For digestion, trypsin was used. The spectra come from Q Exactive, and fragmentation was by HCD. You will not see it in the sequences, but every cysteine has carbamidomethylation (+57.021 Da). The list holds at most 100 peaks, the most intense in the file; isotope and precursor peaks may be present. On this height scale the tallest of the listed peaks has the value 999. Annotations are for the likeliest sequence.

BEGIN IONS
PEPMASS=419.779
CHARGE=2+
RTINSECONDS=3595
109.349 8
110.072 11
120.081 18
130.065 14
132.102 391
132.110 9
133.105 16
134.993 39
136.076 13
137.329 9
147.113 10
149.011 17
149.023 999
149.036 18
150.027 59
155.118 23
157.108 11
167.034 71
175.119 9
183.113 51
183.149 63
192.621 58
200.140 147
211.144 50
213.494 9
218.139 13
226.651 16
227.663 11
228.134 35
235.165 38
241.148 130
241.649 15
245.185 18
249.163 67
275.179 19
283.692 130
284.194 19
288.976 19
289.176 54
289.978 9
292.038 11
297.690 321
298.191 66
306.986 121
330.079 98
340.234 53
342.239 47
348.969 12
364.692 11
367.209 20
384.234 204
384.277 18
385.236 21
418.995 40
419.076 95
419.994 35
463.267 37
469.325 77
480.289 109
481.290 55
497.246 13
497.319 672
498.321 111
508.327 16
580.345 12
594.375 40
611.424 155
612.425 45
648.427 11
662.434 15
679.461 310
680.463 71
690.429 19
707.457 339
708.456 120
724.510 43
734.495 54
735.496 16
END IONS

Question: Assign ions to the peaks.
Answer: 132.102 -> y1 +L | 245.185 -> y2 +L | 342.239 -> y3 +P | 611.424 -> y5 +RL | 724.510 -> y6 +L | 228.134 -> b2 +NL | 384.234 -> b3 +R | 497.319 -> b4 +L | 249.163 -> b4^2 | 594.375 -> b5 +P | 297.690 -> b5^2 | 707.457 -> b6 +L | 367.209 -> b3-17 | 480.289 -> b4-17 | 289.176 -> b5-17^2 | 690.429 -> b6-17 | 200.140 -> a2 | 469.325 -> a4 | 679.461 -> a6 | 183.149 -> internal LP-28 | 211.144 -> internal LP | 133.105 -> y1 isotope | 298.191 -> b5^2 isotope | 385.236 -> b3 isotope | 481.290 -> b4-17 isotope | 498.321 -> b4 isotope | 612.425 -> y5 isotope | 680.463 -> a6 isotope | 708.456 -> b6 isotope

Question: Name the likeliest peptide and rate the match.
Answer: NLRLPLL (firm, 99%)

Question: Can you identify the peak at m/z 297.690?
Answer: The ion at m/z 297.690 is b5^2, corresponding to the first 5 residues (NLRLP), charge 2+.

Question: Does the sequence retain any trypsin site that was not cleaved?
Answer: Total missed: 1 (after R3).